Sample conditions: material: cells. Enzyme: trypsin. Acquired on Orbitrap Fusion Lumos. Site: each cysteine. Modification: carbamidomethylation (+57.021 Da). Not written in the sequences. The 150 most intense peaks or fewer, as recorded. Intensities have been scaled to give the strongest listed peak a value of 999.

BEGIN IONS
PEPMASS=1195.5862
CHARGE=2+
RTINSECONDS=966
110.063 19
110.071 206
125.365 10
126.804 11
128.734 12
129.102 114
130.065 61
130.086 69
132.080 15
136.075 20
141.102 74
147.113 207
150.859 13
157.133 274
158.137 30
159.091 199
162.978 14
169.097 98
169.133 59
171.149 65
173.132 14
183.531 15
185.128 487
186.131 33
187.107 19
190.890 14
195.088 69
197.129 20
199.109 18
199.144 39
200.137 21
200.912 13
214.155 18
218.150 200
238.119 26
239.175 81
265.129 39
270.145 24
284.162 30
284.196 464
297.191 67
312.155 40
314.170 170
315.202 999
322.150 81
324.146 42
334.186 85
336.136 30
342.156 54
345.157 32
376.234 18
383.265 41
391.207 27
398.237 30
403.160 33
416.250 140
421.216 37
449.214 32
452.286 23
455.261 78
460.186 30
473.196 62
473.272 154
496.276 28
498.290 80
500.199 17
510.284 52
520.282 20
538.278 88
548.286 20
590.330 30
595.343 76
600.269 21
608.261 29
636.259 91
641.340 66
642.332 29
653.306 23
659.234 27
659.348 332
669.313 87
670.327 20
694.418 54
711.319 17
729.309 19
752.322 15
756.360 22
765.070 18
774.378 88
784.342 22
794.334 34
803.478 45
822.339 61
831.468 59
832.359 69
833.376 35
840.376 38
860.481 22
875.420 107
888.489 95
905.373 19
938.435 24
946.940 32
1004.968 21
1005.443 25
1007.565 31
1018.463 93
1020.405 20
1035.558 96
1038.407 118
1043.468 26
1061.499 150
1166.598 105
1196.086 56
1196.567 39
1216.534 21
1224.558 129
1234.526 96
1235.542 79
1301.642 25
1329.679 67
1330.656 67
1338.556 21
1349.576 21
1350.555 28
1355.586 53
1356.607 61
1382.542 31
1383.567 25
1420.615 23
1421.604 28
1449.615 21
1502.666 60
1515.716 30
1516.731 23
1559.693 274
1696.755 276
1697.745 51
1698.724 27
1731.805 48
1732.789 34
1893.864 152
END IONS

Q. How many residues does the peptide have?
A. It has 21 residues.

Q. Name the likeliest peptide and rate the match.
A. AIVVDPVHGFMYWTDWGTPAK
Certainty: 99%

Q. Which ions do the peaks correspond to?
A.
m/z 315.202: y3
m/z 185.128: b2
m/z 284.196: b3
m/z 659.348: y6
m/z 1696.755: y14
m/z 157.133: a2
m/z 1559.693: y13
m/z 147.113: y1
m/z 110.071: imm H
m/z 218.150: y2
m/z 159.091: imm W
m/z 314.170: internal-VVD
m/z 473.272: y5
m/z 1061.499: y9
m/z 416.250: y4
m/z 1224.558: y10
m/z 129.102: y1-18
m/z 875.420: y8
m/z 1166.598: b11
m/z 169.097: internal-PA
m/z 1035.558: b10
m/z 888.489: b9
m/z 538.278: internal-PVHGF
m/z 774.378: y7
m/z 669.313: internal-PVHGFM
m/z 334.186: internal-PVH
m/z 498.290: b5
m/z 455.261: y5-18
m/z 595.343: b6
m/z 141.102: internal-PA-28
m/z 130.086: y1-17
m/z 195.088: internal-HG
m/z 297.191: y3-18
m/z 641.340: y6-18
m/z 171.149: internal-VV-28
m/z 473.196: internal-HGFM
m/z 1502.666: y12
m/z 831.468: b8
m/z 169.133: internal-PV-28
m/z 342.156: internal-HGF
m/z 694.418: b7
m/z 1697.745: y14 isotope
m/z 1731.805: b15
m/z 803.478: a8
m/z 383.265: b4
m/z 312.155: internal-VDP
m/z 199.144: internal-VV
m/z 840.376: y14-17^2
m/z 403.160: internal-WTD
m/z 186.131: b2 isotope
m/z 449.214: internal-DPVH
m/z 946.940: y16^2
m/z 345.157: internal-WGT
m/z 1007.565: a10
m/z 398.237: y4-18
m/z 336.136: internal-GFM
m/z 158.137: a2 isotope
m/z 642.332: y6-17
m/z 391.207: internal-PVHG
m/z 938.435: y16-17^2
m/z 270.145: internal-TPA
m/z 756.360: y7-18
m/z 200.137: y2-18
m/z 197.129: internal-PV
m/z 136.075: imm Y
m/z 199.109: internal-TP

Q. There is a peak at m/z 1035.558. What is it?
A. The peak at m/z 1035.558 belongs to b10, i.e. the first 10 residues (AIVVDPVHGF), charge 1+.

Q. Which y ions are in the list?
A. y1, y2, y3, y4, y5, y6, y7, y8, y9, y10, y12, y13, y14 and y16.